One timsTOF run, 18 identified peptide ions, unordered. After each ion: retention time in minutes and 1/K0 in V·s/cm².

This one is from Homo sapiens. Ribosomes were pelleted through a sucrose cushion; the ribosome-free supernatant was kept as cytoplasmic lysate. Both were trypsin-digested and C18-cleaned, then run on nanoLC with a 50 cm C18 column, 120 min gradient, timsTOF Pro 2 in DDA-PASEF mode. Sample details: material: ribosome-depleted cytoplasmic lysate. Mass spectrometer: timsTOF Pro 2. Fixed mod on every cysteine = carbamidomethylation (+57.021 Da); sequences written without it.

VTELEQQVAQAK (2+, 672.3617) RT 37.5 min; 1/K0 = 0.967
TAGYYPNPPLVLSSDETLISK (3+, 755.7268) RT 92.7 min; 1/K0 = 0.984
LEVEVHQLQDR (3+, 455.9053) RT 41.5 min; 1/K0 = 0.790
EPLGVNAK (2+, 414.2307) RT 22.0 min; 1/K0 = 0.757
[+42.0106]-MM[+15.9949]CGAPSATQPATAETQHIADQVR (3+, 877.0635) RT 64.2 min; 1/K0 = 1.067
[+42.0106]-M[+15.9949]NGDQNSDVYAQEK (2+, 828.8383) RT 27.3 min; 1/K0 = 1.001
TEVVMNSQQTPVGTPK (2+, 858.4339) RT 44.1 min; 1/K0 = 1.046
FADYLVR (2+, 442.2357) RT 53.5 min; 1/K0 = 0.765
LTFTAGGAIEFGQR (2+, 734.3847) RT 76.7 min; 1/K0 = 0.999
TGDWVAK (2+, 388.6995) RT 21.6 min; 1/K0 = 0.708
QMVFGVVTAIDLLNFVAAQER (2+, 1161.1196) RT 106.0 min; 1/K0 = 1.274
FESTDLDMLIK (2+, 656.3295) RT 83.7 min; 1/K0 = 0.943
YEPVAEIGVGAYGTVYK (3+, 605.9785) RT 77.0 min; 1/K0 = 0.933
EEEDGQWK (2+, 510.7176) RT 15.8 min; 1/K0 = 0.802
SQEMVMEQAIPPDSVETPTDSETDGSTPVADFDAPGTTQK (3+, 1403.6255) RT 87.0 min; 1/K0 = 1.165
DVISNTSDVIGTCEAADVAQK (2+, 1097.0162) RT 68.9 min; 1/K0 = 1.222
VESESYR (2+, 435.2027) RT 10.4 min; 1/K0 = 0.782
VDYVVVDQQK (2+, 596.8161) RT 41.1 min; 1/K0 = 0.899